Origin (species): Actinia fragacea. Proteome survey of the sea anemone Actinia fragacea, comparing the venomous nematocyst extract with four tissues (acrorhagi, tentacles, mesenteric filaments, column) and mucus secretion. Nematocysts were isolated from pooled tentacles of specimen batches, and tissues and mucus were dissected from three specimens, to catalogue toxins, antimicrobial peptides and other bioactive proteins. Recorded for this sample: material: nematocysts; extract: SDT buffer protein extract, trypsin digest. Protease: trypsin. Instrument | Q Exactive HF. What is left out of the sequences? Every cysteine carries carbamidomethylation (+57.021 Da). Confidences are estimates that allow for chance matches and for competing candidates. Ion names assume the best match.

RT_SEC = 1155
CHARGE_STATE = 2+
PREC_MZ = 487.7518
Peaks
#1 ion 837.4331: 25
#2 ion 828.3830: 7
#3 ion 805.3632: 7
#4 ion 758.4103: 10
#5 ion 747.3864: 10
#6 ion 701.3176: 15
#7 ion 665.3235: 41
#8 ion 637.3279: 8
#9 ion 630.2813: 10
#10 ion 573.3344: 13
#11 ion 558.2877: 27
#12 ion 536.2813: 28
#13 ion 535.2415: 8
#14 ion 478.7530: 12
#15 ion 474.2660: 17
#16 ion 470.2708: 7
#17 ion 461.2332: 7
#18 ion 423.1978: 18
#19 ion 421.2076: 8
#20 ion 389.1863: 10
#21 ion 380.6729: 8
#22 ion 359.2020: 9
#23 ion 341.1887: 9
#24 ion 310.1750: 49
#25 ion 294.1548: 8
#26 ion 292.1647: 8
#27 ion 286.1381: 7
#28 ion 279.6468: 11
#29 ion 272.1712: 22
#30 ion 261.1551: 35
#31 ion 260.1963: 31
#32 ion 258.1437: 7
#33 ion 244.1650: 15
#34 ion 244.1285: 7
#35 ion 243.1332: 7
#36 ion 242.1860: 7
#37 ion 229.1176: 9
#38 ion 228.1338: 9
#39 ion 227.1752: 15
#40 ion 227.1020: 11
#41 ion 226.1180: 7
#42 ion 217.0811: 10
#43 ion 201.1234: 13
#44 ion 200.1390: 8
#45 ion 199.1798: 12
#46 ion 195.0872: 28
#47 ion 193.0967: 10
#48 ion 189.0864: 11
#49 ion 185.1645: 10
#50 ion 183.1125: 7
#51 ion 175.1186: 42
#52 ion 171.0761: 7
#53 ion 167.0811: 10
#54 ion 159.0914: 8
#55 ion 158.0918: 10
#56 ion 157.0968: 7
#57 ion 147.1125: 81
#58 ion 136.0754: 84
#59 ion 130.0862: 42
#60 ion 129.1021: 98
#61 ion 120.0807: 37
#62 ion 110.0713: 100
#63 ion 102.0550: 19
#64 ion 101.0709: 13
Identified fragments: y1 +K at 147.1125, y2 +Y at 310.1750, y7 at 837.4331, b2 +HG at 195.0872, b3 +V at 294.1548, b4 +E at 423.1978, b5 +L at 536.2813, b6 +E at 665.3235, b7 +Y at 828.3830, y1-H2O at 129.1021, y1-NH3 at 130.0862, y2-H2O at 292.1647, y3-H2O at 421.2076, a6 at 637.3279, internal GV at 157.0968, internal VE-CO at 201.1234, internal VE at 229.1176, internal EL at 243.1332, internal GVE at 286.1381, internal ELEY at 535.2415, E immonium at 102.0550, H immonium at 110.0713, Y immonium at 136.0754
Candidates, best first: {"HGVELEYK": 0.99}
Modified residues: none | Chemical formula: C44H67N11O14 | Precursor mass error: +2.2 ppm | Intensity explained: 56% | Bond coverage: 7 of 7 | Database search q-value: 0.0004 | Protein: Metalloendopeptidase (LOC116303310, A0A6P8IQJ4) | Measured neutral mass: 973.489 Da | Termini: one end was not made by the enzyme